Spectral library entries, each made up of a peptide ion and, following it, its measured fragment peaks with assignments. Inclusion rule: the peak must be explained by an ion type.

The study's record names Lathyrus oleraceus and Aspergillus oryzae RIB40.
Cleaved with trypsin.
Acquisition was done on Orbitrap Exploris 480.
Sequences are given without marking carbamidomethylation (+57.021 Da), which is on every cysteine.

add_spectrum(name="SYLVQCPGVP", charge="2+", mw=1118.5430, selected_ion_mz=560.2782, mz=np.array([133.044, 136.076, 155.082, 215.140, 223.108, 251.102, 254.150, 289.097, 315.113, 364.187, 369.213, 388.166, 414.180, 463.254, 591.319, 751.350, 877.420, 905.423]), ab=np.array([11, 31, 20, 15, 100, 98, 45, 37, 44, 80, 15, 17, 35, 28, 15, 38, 13, 28]), label=["Imm-C(cam)", "Imm-Y", "internal PG", "y2", "a2", "b2", "y3-H2O", "internal QC", "internal CPG", "b3", "y4", "internal VQC", "internal CPGV", "b4", "b5", "b6", "a8", "b8"])
Confidence: firm

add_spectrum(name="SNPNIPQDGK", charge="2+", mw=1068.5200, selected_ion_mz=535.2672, mz=np.array([129.102, 130.086, 147.113, 174.087, 184.108, 185.056, 186.125, 202.082, 204.134, 212.103, 226.119, 228.135, 272.640, 282.108, 301.151, 319.162, 325.188, 341.145, 396.151, 398.169, 413.179, 426.218, 430.196, 434.730, 447.219, 454.231, 509.235, 526.266, 526.760, 544.273, 657.361, 665.326, 771.401, 851.429, 868.453]), ab=np.array([5, 2, 3, 5, 6, 11, 2, 24, 11, 46, 4, 2, 2, 3, 1, 10, 15, 9, 8, 2, 3, 9, 2, 50, 3, 2, 4, 8, 1, 100, 17, 5, 15, 3, 38]), label=["y1-H2O", "y1-NH3", "y1", "a2", "internal NP-CO", "b2-NH3", "y2-H2O", "b2", "y2", "internal NP", "internal PQ", "internal NI", "y5^2", "b3-NH3", "y3-H2O", "y3", "internal PNI", "internal PQD", "b4-NH3", "internal PQDG", "b4", "y8-NH3^2", "y4-NH3", "y8^2", "y4", "internal IPQD", "b5-NH3", "b5", "parent-NH3^2", "y5", "y6", "internal PNIPQD", "y7", "y8-NH3", "y8"])
Confidence: firm

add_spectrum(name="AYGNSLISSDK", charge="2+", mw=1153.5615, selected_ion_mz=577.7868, mz=np.array([129.102, 130.086, 136.076, 147.114, 201.123, 207.113, 221.091, 235.107, 241.095, 244.129, 259.106, 262.139, 292.129, 349.172, 372.189, 436.205, 533.766, 549.289, 569.266, 662.377, 749.410, 863.451, 920.468]), ab=np.array([4, 2, 100, 3, 3, 66, 2, 16, 2, 2, 4, 3, 6, 4, 2, 19, 2, 8, 3, 3, 5, 3, 16]), label=["y1-H2O", "y1-NH3", "Imm-Y", "y1", "internal SL", "a2", "internal YG", "b2", "internal GNS-H2O", "y2-H2O", "internal GNS", "y2", "b3", "y3", "internal GNSL", "y4", "y10-NH3^2", "y5", "parent-NH3^2", "y6", "y7", "y8", "y9"])
Confidence: firm

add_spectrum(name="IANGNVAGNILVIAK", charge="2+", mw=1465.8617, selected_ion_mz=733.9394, mz=np.array([147.113, 157.134, 185.129, 201.124, 218.150, 331.237, 356.192, 430.304, 827.537, 898.577, 997.647, 998.643, 1282.762]), ab=np.array([18, 19, 24, 37, 30, 30, 13, 19, 43, 100, 23, 27, 12]), label=["y1", "a2", "b2", "y2-NH3", "y2", "y3", "b4", "y4", "y8", "y9", "y10", "y10 isotope", "y13"])
Confidence: firm

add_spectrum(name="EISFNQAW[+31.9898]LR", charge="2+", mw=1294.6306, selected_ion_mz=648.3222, mz=np.array([120.081, 159.092, 175.120, 207.112, 215.139, 225.124, 235.109, 243.107, 243.135, 288.204, 312.158, 330.171, 489.253, 506.273, 577.309, 688.339, 802.393, 819.413, 966.481, 1053.511]), ab=np.array([51, 8, 14, 30, 89, 9, 10, 6, 14, 8, 16, 7, 8, 22, 36, 8, 19, 64, 28, 100]), label=["Imm-F", "Imm-W", "y1", "internal SF-CO", "a2", "b2-H2O", "internal SF", "internal NQ", "b2", "y2", "b3-H2O", "b3", "y3-NH3", "y3", "y4", "y5-NH3", "y6-NH3", "y6", "y7", "y8"])
Confidence: good